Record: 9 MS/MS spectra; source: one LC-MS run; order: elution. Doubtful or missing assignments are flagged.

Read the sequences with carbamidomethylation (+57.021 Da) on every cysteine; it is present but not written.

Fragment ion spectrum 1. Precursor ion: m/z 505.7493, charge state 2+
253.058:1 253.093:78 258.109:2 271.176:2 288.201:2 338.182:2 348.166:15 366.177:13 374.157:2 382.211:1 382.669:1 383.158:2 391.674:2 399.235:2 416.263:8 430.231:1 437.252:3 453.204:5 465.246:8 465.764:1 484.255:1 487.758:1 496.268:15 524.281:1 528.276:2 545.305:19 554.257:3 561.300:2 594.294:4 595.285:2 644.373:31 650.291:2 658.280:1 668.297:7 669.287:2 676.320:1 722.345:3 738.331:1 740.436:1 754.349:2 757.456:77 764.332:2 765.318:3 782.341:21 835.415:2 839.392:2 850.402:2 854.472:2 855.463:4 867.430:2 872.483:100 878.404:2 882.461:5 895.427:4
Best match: HSLDTNNIP
Estimated confidence: strong
What each peak is:
253.058 1 ?
253.093 78 ?
258.109 2 ?
271.176 2 ?
288.201 2 ?
338.182 2 b(3)
348.166 15 ?
366.177 13 ?
374.157 2 ?
382.211 1 ?
382.669 1 b(7)-18^2+
383.158 2 b(7)-17^2+
391.674 2 b(7)^2+
399.235 2 ?
416.263 8 ?
430.231 1 ?
437.252 3 ?
453.204 5 b(4)
465.246 8 ?
465.764 1 ?
484.255 1 ?
487.758 1 ?
496.268 15 ?
524.281 1 ?
528.276 2 ?
545.305 19 ?
554.257 3 b(5)
561.300 2 ?
594.294 4 ?
595.285 2 ?
644.373 31 ?
650.291 2 b(6)-18
658.280 1 ?
668.297 7 b(6)
669.287 2 ?
676.320 1 ?
722.345 3 ?
738.331 1 ?
740.436 1 ?
754.349 2 a(7)
757.456 77 ?
764.332 2 b(7)-18
765.318 3 b(7)-17
782.341 21 b(7)
835.415 2 ?
839.392 2 ?
850.402 2 ?
854.472 2 ?
855.463 4 ?
867.430 2 a(8)
872.483 100 ?
878.404 2 b(8)-17
882.461 5 ?
895.427 4 b(8)

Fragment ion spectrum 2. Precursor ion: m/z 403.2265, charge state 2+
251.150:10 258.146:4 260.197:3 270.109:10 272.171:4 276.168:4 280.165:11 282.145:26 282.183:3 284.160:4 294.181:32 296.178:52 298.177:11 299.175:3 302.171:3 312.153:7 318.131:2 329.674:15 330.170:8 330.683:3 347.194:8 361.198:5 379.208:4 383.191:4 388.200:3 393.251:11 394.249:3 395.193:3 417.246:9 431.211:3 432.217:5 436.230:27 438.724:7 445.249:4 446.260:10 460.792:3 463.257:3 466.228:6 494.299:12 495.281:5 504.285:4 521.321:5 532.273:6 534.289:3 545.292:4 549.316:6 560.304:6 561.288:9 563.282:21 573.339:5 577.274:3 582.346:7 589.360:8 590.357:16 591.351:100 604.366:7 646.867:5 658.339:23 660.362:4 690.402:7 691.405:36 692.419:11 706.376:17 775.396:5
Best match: VDPTVFK
Estimated confidence: very strong
What each peak is:
251.150 10 ?
258.146 4 ?
260.197 3 ?
270.109 10 ?
272.171 4 ?
276.168 4 ?
280.165 11 int PTV-18
282.145 26 ?
282.183 3 ?
284.160 4 a(3)
294.181 32 y(2)
296.178 52 y(5)^2+
298.177 11 int PTV
299.175 3 ?
302.171 3 ?
312.153 7 b(3)
318.131 2 ?
329.674 15 ?
330.170 8 ?
330.683 3 ?
347.194 8 ?
361.198 5 ?
379.208 4 ?
383.191 4 ?
388.200 3 ?
393.251 11 y(3)
394.249 3 ?
395.193 3 b(4)-18
417.246 9 ?
431.211 3 ?
432.217 5 ?
436.230 27 ?
438.724 7 ?
445.249 4 ?
446.260 10 ?
460.792 3 ?
463.257 3 ?
466.228 6 ?
494.299 12 y(4)
495.281 5 ?
504.285 4 ?
521.321 5 ?
532.273 6 ?
534.289 3 ?
545.292 4 ?
549.316 6 ?
560.304 6 ?
561.288 9 ?
563.282 21 ?
573.339 5 y(5)-18
577.274 3 ?
582.346 7 ?
589.360 8 ?
590.357 16 ?
591.351 100 y(5)
604.366 7 ?
646.867 5 ?
658.339 23 ?
660.362 4 ?
690.402 7 ?
691.405 36 ?
692.419 11 ?
706.376 17 y(6)
775.396 5 ?

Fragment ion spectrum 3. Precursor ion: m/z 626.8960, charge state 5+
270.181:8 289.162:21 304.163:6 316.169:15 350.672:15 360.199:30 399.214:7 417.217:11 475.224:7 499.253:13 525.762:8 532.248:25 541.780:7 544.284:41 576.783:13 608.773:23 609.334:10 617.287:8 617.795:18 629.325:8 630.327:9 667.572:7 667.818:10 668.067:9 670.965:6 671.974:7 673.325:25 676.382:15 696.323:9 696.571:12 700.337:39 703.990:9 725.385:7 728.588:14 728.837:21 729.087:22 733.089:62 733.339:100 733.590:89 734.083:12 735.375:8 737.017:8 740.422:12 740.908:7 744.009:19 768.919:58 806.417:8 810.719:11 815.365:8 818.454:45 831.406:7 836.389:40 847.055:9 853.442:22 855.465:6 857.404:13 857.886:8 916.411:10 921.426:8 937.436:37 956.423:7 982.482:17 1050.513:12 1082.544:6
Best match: SLFDKDGSAVVVHAKEDDYHTDPAGDAGGR with an M+1 precursor
Estimated confidence: strong
What each peak is:
270.181 8 int AVV
289.162 21 y(3)
304.163 6 ?
316.169 15 ?
350.672 15 y(8)^2+
360.199 30 y(4)
399.214 7 ?
417.217 11 ?
475.224 7 y(5)
499.253 13 ?
525.762 8 ?
532.248 25 y(6)
541.780 7 ?
544.284 41 ?
576.783 13 ?
608.773 23 y(12)^2+
609.334 10 ?
617.287 8 ?
617.795 18 ?
629.325 8 ?
630.327 9 ?
667.572 7 ?
667.818 10 ?
668.067 9 ?
670.965 6 y(19)^3+
671.974 7 ?
673.325 25 ?
676.382 15 ?
696.323 9 ?
696.571 12 ?
700.337 39 y(8)
703.990 9 y(20)^3+
725.385 7 ?
728.588 14 ?
728.837 21 ?
729.087 22 ?
733.089 62 ?
733.339 100 ?
733.590 89 ?
734.083 12 ?
735.375 8 ?
737.017 8 y(21)^3+
740.422 12 ?
740.908 7 ?
744.009 19 ?
768.919 58 b(15)-18^2+
806.417 8 ?
810.719 11 b(22)^3+
815.365 8 y(9)
818.454 45 ?
831.406 7 ?
836.389 40 ?
847.055 9 y(25)^3+
853.442 22 ?
855.465 6 ?
857.404 13 ?
857.886 8 ?
916.411 10 y(10)
921.426 8 b(9)
937.436 37 ?
956.423 7 y(18)^2+
982.482 17 ?
1050.513 12 ?
1082.544 6 ?

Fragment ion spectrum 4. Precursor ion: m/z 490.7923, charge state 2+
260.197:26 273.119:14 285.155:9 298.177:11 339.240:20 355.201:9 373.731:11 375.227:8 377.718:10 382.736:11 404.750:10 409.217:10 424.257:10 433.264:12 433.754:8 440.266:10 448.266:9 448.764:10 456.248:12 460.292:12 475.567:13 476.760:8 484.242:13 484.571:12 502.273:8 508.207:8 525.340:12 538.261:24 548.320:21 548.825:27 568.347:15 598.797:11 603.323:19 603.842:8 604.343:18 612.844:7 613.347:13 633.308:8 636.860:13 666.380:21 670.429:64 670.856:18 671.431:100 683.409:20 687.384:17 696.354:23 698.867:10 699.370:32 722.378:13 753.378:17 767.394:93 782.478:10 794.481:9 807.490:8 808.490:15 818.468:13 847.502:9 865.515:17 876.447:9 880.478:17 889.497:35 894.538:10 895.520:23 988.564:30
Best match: TPVGTPIKAP
Estimated confidence: very strong
What each peak is:
260.197 26 ?
273.119 14 ?
285.155 9 ?
298.177 11 b(3)
339.240 20 ?
355.201 9 b(4)
373.731 11 ?
375.227 8 ?
377.718 10 ?
382.736 11 y(8)-18^2+
404.750 10 ?
409.217 10 ?
424.257 10 b(9)-18^2+
433.264 12 b(9)^2+
433.754 8 ?
440.266 10 y(9)^2+
448.266 9 ?
448.764 10 ?
456.248 12 b(5)
460.292 12 ?
475.567 13 ?
476.760 8 ?
484.242 13 ?
484.571 12 ?
502.273 8 ?
508.207 8 ?
525.340 12 y(5)
538.261 24 ?
548.320 21 ?
548.825 27 ?
568.347 15 ?
598.797 11 ?
603.323 19 ?
603.842 8 ?
604.343 18 ?
612.844 7 ?
613.347 13 ?
633.308 8 ?
636.860 13 ?
666.380 21 b(7)
670.429 64 ?
670.856 18 ?
671.431 100 ?
683.409 20 y(7)
687.384 17 ?
696.354 23 ?
698.867 10 ?
699.370 32 ?
722.378 13 ?
753.378 17 ?
767.394 93 ?
782.478 10 y(8)
794.481 9 b(8)
807.490 8 ?
808.490 15 ?
818.468 13 ?
847.502 9 b(9)-18
865.515 17 b(9)
876.447 9 ?
880.478 17 ?
889.497 35 ?
894.538 10 ?
895.520 23 ?
988.564 30 ?

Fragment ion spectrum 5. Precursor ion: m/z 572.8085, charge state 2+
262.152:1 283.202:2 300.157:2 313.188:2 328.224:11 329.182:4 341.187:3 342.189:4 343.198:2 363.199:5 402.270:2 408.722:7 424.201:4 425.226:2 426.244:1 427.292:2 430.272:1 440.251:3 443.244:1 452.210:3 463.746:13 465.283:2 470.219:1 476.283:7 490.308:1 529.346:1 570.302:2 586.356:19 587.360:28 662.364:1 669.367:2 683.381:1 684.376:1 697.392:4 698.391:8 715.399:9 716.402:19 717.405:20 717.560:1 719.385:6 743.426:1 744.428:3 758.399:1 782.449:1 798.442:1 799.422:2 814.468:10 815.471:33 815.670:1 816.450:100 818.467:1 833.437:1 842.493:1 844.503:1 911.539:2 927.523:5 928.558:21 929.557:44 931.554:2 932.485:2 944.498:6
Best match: SLQPGWITSR
Estimated confidence: very strong
What each peak is:
262.152 1 y(2)
283.202 2 ?
300.157 2 ?
313.188 2 ?
328.224 11 ?
329.182 4 b(3)
341.187 3 ?
342.189 4 ?
343.198 2 ?
363.199 5 y(3)
402.270 2 ?
408.722 7 y(7)^2+
424.201 4 ?
425.226 2 ?
426.244 1 ?
427.292 2 ?
430.272 1 ?
440.251 3 ?
443.244 1 ?
452.210 3 ?
463.746 13 y(8)-18^2+
465.283 2 ?
470.219 1 ?
476.283 7 y(4)
490.308 1 ?
529.346 1 ?
570.302 2 ?
586.356 19 ?
587.360 28 ?
662.364 1 y(5)
669.367 2 ?
683.381 1 ?
684.376 1 ?
697.392 4 ?
698.391 8 ?
715.399 9 ?
716.402 19 ?
717.405 20 ?
717.560 1 ?
719.385 6 y(6)
743.426 1 ?
744.428 3 ?
758.399 1 ?
782.449 1 ?
798.442 1 ?
799.422 2 ?
814.468 10 ?
815.471 33 ?
815.670 1 ?
816.450 100 ?
818.467 1 ?
833.437 1 ?
842.493 1 ?
844.503 1 ?
911.539 2 ?
927.523 5 ?
928.558 21 ?
929.557 44 ?
931.554 2 ?
932.485 2 ?
944.498 6 y(8)

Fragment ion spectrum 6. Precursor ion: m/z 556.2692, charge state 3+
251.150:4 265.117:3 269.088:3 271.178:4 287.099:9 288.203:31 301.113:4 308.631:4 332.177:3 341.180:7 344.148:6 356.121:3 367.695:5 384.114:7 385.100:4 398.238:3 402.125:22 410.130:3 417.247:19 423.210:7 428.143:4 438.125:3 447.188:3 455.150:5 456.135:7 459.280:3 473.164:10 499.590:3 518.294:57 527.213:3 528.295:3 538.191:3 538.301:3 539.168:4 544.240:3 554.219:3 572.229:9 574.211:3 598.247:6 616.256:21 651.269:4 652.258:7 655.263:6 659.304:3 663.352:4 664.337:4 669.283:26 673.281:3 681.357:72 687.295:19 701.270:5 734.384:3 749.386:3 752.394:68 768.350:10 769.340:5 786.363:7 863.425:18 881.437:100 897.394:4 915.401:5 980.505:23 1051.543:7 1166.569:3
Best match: TIN(+0.98)GNDAVEAYTELR
Estimated confidence: strong
Other contenders: TINGN(+0.98)DAVEAYTELR [very weak]
What each peak is, assuming the first:
251.150 4 ?
265.117 3 int YT
269.088 3 ?
271.178 4 y(2)-17
287.099 9 int N(+0.98)GN
288.203 31 y(2)
301.113 4 int NDA
308.631 4 ?
332.177 3 y(5)-18^2+
341.180 7 y(5)^2+
344.148 6 ?
356.121 3 ?
367.695 5 y(6)-18^2+
384.114 7 ?
385.100 4 ?
398.238 3 ?
402.125 22 int N(+0.98)GND
410.130 3 ?
417.247 19 y(3)
423.210 7 ?
428.143 4 ?
438.125 3 ?
447.188 3 ?
455.150 5 ?
456.135 7 ?
459.280 3 ?
473.164 10 ?
499.590 3 ?
518.294 57 y(4)
527.213 3 ?
528.295 3 ?
538.191 3 ?
538.301 3 ?
539.168 4 ?
544.240 3 ?
554.219 3 ?
572.229 9 ?
574.211 3 ?
598.247 6 b(6)-18
616.256 21 b(6)
651.269 4 ?
652.258 7 ?
655.263 6 ?
659.304 3 a(7)
663.352 4 y(5)-18
664.337 4 y(5)-17
669.283 26 b(7)-18
673.281 3 ?
681.357 72 y(5)
687.295 19 b(7)
701.270 5 ?
734.384 3 y(6)-18
749.386 3 ?
752.394 68 y(6)
768.350 10 b(8)-18
769.340 5 b(8)-17
786.363 7 b(8)
863.425 18 y(7)-18
881.437 100 y(7)
897.394 4 b(9)-18
915.401 5 b(9)
980.505 23 y(8)
1051.543 7 y(9)
1166.569 3 y(10)

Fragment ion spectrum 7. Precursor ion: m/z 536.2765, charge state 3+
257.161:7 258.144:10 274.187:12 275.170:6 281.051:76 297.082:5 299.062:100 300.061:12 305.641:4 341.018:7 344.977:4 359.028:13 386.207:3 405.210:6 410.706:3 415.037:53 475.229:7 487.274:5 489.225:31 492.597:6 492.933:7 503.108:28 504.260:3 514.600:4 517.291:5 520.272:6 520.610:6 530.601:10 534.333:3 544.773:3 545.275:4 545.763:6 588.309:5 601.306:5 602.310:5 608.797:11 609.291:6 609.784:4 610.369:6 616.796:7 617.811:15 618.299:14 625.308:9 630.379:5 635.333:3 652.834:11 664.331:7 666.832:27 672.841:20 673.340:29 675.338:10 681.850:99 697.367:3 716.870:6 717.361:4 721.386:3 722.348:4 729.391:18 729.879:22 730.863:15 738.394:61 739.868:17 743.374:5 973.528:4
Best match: MILNQPLEILEQK, carrying a calcium ion in place of two protons (+37.947 Da) at an undetermined site
Estimated confidence: strong
What each peak is:
257.161 7 y(2)-18
258.144 10 y(2)-17
274.187 12 ?
275.170 6 y(2)
281.051 76 ?
297.082 5 ?
299.062 100 ?
300.061 12 ?
305.641 4 ?
341.018 7 ?
344.977 4 ?
359.028 13 ?
386.207 3 y(3)-18
405.210 6 ?
410.706 3 ?
415.037 53 ?
475.229 7 ?
487.274 5 ?
489.225 31 ?
492.597 6 y(12)^3+
492.933 7 y(12)^3+ isotope
503.108 28 ?
504.260 3 y(8)^2+
514.600 4 ?
517.291 5 y(4)
520.272 6 ?
520.610 6 ?
530.601 10 prec-17^3+
534.333 3 ?
544.773 3 ?
545.275 4 ?
545.763 6 ?
588.309 5 ?
601.306 5 ?
602.310 5 ?
608.797 11 ?
609.291 6 ?
609.784 4 ?
610.369 6 ?
616.796 7 y(10)-17^2+
617.811 15 ?
618.299 14 ?
625.308 9 y(10)^2+
630.379 5 y(5)
635.333 3 ?
652.834 11 ?
664.331 7 ?
666.832 27 ?
672.841 20 y(11)-18^2+
673.340 29 y(11)-17^2+
675.338 10 ?
681.850 99 y(11)^2+
697.367 3 b(6)
716.870 6 ?
717.361 4 ?
721.386 3 ?
722.348 4 ?
729.391 18 y(12)-18^2+
729.879 22 y(12)-17^2+
730.863 15 ?
738.394 61 y(12)^2+
739.868 17 ?
743.374 5 ?
973.528 4 ?

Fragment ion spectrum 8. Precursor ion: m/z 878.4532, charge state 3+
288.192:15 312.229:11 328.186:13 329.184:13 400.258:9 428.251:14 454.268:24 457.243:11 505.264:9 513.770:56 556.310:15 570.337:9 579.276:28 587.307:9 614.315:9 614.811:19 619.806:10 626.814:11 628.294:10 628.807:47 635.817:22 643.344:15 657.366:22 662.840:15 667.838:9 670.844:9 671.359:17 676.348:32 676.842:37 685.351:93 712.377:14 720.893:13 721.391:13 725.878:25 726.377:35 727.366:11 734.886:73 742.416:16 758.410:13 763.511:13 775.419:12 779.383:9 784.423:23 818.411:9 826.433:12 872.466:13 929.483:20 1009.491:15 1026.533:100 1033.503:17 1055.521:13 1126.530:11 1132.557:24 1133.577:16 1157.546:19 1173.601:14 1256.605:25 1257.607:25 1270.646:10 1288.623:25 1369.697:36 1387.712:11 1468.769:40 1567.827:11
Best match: AGSLVGFDASGAVLVDFPGNTSGPVAAR with an M+1 precursor
Estimated confidence: very strong
What each peak is:
288.192 15 ?
312.229 11 int VLV
328.186 13 int LVD
329.184 13 b(4)
400.258 9 a(5)
428.251 14 b(5)
454.268 24 ?
457.243 11 ?
505.264 9 y(11)-17^2+
513.770 56 y(11)^2+
556.310 15 ?
570.337 9 y(6)
579.276 28 ?
587.307 9 y(12)^2+
614.315 9 ?
614.811 19 ?
619.806 10 ?
626.814 11 ?
628.294 10 ?
628.807 47 ?
635.817 22 y(13)-18^2+
643.344 15 ?
657.366 22 y(7)
662.840 15 ?
667.838 9 ?
670.844 9 ?
671.359 17 ?
676.348 32 ?
676.842 37 ?
685.351 93 y(14)-18^2+
712.377 14 ?
720.893 13 ?
721.391 13 ?
725.878 25 ?
726.377 35 ?
727.366 11 ?
734.886 73 ?
742.416 16 ?
758.410 13 y(8)
763.511 13 ?
775.419 12 ?
779.383 9 ?
784.423 23 ?
818.411 9 b(9)
826.433 12 ?
872.466 13 y(9)
929.483 20 y(10)
1009.491 15 y(11)-17
1026.533 100 y(11)
1033.503 17 b(12)
1055.521 13 ?
1126.530 11 ?
1132.557 24 b(13)
1133.577 16 ?
1157.546 19 ?
1173.601 14 y(12)
1256.605 25 ?
1257.607 25 ?
1270.646 10 ?
1288.623 25 y(13)
1369.697 36 y(14)-18
1387.712 11 y(14)
1468.769 40 ?
1567.827 11 ?

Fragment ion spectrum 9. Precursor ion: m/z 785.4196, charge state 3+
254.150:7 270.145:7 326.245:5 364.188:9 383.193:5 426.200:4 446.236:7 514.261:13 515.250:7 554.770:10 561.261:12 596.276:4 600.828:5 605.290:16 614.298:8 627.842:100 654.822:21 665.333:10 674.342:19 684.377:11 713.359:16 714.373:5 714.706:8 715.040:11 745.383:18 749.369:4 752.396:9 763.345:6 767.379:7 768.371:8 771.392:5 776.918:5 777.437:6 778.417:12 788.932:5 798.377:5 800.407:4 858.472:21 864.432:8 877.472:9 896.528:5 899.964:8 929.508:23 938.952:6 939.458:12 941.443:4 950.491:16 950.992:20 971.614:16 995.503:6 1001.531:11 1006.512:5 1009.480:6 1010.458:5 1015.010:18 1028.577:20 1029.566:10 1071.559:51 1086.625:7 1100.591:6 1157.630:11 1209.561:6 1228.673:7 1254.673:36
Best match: VILETALLTDEEKVIACSLSK plus a sodium ion in place of a proton (+21.982 Da), site not determined
Estimated confidence: weak
What each peak is:
254.150 7 ?
270.145 7 ?
326.245 5 b(3)
364.188 9 ?
383.193 5 ?
426.200 4 ?
446.236 7 ?
514.261 13 ?
515.250 7 ?
554.770 10 ?
561.261 12 ?
596.276 4 ?
600.828 5 ?
605.290 16 ?
614.298 8 ?
627.842 100 ?
654.822 21 ?
665.333 10 y(6)
674.342 19 ?
684.377 11 ?
713.359 16 ?
714.373 5 ?
714.706 8 y(19)^3+
715.040 11 y(19)^3+ isotope
745.383 18 ?
749.369 4 ?
752.396 9 y(20)^3+
763.345 6 ?
767.379 7 ?
768.371 8 ?
771.392 5 ?
776.918 5 ?
777.437 6 ?
778.417 12 y(7)
788.932 5 b(14)^2+
798.377 5 ?
800.407 4 ?
858.472 21 ?
864.432 8 y(15)^2+
877.472 9 y(8)
896.528 5 ?
899.964 8 y(16)^2+
929.508 23 ?
938.952 6 ?
939.458 12 ?
941.443 4 ?
950.491 16 y(17)^2+
950.992 20 y(17)^2+ isotope
971.614 16 ?
995.503 6 b(18)-18^2+
1001.531 11 ?
1006.512 5 y(18)-17^2+
1009.480 6 ?
1010.458 5 ?
1015.010 18 y(18)^2+
1028.577 20 ?
1029.566 10 ?
1071.559 51 y(19)^2+
1086.625 7 ?
1100.591 6 ?
1157.630 11 ?
1209.561 6 ?
1228.673 7 ?
1254.673 36 ?

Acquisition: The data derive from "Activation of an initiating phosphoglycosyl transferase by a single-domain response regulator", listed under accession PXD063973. Sample source (organism): Myxococcus xanthus DK 1622. Conditions of this sample: strain: DK1622 background; material: cells. Proteolysis was carried out with trypsin. Fragmentation was carried out by HCD, with Orbitrap Exploris 480 as the instrument.